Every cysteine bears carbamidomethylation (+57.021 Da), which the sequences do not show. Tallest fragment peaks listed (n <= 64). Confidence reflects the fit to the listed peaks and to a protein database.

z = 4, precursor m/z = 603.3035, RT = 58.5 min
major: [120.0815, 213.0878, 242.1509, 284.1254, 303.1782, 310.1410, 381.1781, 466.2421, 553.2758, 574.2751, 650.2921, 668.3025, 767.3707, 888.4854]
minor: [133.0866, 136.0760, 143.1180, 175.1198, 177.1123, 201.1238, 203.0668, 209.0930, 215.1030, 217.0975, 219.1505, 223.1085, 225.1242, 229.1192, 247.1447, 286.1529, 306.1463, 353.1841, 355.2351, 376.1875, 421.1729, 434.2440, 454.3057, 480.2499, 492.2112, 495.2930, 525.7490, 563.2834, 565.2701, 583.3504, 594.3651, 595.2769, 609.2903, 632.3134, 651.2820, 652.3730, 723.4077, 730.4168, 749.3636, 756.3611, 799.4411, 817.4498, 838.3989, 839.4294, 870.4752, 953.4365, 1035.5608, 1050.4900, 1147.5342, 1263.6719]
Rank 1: LQLVEFSAFVEPPDAVDSYQR
Confidence: firm
Modified residues: none
Calculated mass: 2409.1852 Da
Precursor error: -0.1 ppm
Intensity explained: 84%
Cleavages seen: 17 of 20
Protein: Transcriptional enhancer factor TEF-4 (TEAD2, Q15562)
Organism: Homo sapiens
Residues the ladder does not order: L1-Q2, V10-E11, D14-A15
Labelled peaks:
| m/z | ion |
|---|---|
| 668.3025 | y5 |
| 120.0815 | Imm-F |
| 553.2758 | y4 |
| 310.1410 | int. PPD |
| 381.1781 | int. PPDA |
| 466.2421 | y3 |
| 574.2751 | y10++ |
| 303.1782 | y2 |
| 242.1509 | b2 |
| 888.4854 | b8 |
| 767.3707 | y6 |
| 213.0878 | int. PD |
| 284.1254 | int. PDA |
| 650.2921 | y5-H2O |
| 175.1198 | y1 |
| 355.2351 | b3 |
| 219.1505 | int. FV-CO |
| 595.2769 | int. PPDAVD |
| 583.3504 | b5 |
| 1035.5608 | b9 |
| 229.1192 | int. VE |
| 870.4752 | b8-H2O |
| 1050.4900 | y9 |
| 730.4168 | b6 |
| 247.1447 | int. FV |
| 136.0760 | Imm-Y |
| 799.4411 | b7-H2O |
| 286.1529 | y2-NH3 |
| 565.2701 | y10-H2O++ |
| 1147.5342 | y10 |
| 651.2820 | y5-NH3 |
| 953.4365 | y8 |
| 376.1875 | int. VEF |
| 215.1030 | int. VD |
| 480.2499 | int. PPDAV |
| 201.1238 | int. VE-CO |
| 454.3057 | b4 |
| 225.1242 | b2-NH3 |
| 749.3636 | y6-H2O |
| 817.4498 | b7 |
| 203.0668 | int. DS |
| 525.7490 | y9++ |
| 1263.6719 | b11 |
| 306.1463 | int. FSA |

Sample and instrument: Organism: Homo sapiens. Digestion protease: trypsin. How were the ions fragmented? By HCD.